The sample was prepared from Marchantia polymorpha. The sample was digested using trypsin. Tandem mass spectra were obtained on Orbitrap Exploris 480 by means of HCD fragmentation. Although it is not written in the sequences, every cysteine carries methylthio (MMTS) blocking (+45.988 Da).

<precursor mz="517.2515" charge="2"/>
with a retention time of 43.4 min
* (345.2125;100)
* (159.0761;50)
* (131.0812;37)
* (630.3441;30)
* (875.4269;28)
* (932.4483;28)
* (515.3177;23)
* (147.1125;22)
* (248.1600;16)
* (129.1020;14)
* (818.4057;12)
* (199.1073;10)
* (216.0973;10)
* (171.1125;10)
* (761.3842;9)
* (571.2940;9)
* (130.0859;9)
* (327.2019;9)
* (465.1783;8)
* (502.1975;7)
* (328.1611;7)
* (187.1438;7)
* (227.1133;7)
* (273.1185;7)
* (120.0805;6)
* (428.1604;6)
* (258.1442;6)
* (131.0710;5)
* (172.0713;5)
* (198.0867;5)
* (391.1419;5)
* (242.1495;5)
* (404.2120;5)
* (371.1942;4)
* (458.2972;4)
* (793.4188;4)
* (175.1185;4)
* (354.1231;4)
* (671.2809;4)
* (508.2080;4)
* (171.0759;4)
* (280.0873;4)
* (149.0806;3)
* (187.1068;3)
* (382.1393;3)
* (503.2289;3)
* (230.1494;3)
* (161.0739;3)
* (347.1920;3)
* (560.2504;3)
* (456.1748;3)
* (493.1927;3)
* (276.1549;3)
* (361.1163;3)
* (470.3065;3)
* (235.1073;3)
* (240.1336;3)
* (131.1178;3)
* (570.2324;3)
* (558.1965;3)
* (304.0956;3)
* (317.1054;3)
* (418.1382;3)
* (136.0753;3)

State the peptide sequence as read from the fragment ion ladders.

For the precursor at m/z 517.2515 in charge state 2+, the neutral mass is 1032.488 Da.

y ladder (C-terminus first), start = water + proton (19.018):
y1 147.1125: +128.0947 = K
y2 248.1600: +101.0475 = T
y3 345.2125: +97.0525 = P
y4 458.2972: +113.0847 = L/I
y5 515.3177: +57.0205 = G
y6 630.3441: +115.0264 = D
y7 761.3842: +131.0401 = M
y8 818.4057: +57.0215 = G
y9 875.4269: +57.0212 = G
y10 932.4483: +57.0214 = G
Intact peptide (MH+) less the final y ion: 101.05 = T

b fragments, read from the N-terminus, starting with one proton (1.007):
b2 159.0761: +158.0688 = perhaps A + S, or G + T (order unknown)
b3 216.0973: +57.0212 = G
b4 273.1185: +57.0212 = G

The peptide comes out as TGGGMDGLPTK, calculated mass 1032.491 Da. Note that the steps do not separate L from I.

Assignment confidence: 99%
Explained peaks: y(1)-H2O+ = 129.1020, y(1)-NH3+ = 130.0859, a(2)+ = 131.0812, y(1)+ = 147.1125, b(2)+ = 159.0761, internal GL = 171.1125, internal GGG = 172.0713, b(3)-H2O+ = 198.0867, internal PT = 199.1073, b(3)+ = 216.0973, y(2)-H2O+ = 230.1494, y(2)+ = 248.1600, b(4)+ = 273.1185, internal GMD = 304.0956, y(3)-H2O+ = 327.2019, y(3)+ = 345.2125, internal GGMD = 361.1163, y(4)+ = 458.2972, y(5)+ = 515.3177, b(7)-H2O+ = 558.1965, y(6)+ = 630.3441, b(8)-H2O+ = 671.2809, y(7)+ = 761.3842, y(8)+ = 818.4057, y(9)+ = 875.4269, y(10)+ = 932.4483